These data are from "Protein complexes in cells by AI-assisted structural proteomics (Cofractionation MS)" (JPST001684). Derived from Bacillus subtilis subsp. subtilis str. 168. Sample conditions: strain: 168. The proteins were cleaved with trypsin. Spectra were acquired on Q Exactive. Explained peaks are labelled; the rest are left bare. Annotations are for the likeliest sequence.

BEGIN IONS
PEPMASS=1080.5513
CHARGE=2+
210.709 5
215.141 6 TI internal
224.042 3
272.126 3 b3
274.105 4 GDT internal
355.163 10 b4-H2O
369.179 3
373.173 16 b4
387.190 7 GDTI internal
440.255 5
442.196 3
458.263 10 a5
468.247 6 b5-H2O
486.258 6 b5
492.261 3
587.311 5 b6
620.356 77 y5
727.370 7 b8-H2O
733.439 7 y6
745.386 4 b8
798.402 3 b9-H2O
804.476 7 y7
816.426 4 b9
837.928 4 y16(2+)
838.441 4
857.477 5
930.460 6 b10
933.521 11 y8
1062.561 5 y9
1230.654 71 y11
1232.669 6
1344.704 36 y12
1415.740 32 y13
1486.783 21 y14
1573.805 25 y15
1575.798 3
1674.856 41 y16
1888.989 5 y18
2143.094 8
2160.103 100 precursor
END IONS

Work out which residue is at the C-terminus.
K, that is, lysine.

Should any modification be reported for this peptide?
No modification to report.

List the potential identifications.
1. VGDTITSAANPAEEALPGYRK - 0.99

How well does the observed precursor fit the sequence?
Referenced to the computed m/z of 1080.5502, the error is +1.0 ppm.